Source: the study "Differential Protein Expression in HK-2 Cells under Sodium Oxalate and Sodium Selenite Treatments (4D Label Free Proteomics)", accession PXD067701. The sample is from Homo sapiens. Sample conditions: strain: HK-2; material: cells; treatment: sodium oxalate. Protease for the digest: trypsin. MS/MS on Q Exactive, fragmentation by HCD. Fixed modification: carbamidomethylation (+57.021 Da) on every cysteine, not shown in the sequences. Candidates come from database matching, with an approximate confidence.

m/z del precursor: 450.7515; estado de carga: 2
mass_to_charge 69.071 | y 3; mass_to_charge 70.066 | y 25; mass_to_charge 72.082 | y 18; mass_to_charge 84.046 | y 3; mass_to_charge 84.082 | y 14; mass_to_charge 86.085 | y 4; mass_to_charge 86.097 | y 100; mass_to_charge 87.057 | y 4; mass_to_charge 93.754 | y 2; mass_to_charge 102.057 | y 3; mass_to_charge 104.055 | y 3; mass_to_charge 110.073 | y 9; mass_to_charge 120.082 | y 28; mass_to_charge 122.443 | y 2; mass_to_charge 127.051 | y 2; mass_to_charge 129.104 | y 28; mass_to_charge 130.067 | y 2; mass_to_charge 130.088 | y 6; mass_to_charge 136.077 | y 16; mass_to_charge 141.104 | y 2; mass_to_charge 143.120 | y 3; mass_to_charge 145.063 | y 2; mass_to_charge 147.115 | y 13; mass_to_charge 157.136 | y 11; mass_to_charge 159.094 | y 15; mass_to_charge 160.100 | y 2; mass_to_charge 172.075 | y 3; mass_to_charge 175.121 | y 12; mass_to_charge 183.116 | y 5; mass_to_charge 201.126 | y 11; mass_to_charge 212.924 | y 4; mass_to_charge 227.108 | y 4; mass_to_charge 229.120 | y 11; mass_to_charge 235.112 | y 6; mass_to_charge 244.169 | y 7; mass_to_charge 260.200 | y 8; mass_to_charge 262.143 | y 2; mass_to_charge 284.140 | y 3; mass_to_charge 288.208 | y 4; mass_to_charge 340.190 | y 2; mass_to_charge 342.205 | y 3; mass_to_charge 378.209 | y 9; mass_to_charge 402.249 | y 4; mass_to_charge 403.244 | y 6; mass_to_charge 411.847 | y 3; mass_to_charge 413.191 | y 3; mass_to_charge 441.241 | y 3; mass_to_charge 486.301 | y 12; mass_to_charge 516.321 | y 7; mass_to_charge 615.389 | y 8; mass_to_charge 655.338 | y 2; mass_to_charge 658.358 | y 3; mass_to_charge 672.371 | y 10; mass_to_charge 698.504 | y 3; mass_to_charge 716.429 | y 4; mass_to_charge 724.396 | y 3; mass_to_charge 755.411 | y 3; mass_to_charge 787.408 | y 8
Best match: IDWPELK (confidence 0.98)
Mods: none; Mass error: +14.6 ppm; Organism: Homo sapiens; Specificity: one end was not made by the enzyme
Peak labels: imm(P) (70.066); imm(E-H2O) (84.046); imm(K-NH3) (84.082); imm(L/I) (86.097); imm(E) (102.057); y1-H2O+ (129.104); y1-NH3+ (130.088); y1+ (147.115); imm(W) (159.094); a2+ (201.126); b2+ (229.120); y2+ (260.200); internal PEL (340.190); y4+ (486.301); y5+ (672.371); y6+ (787.408)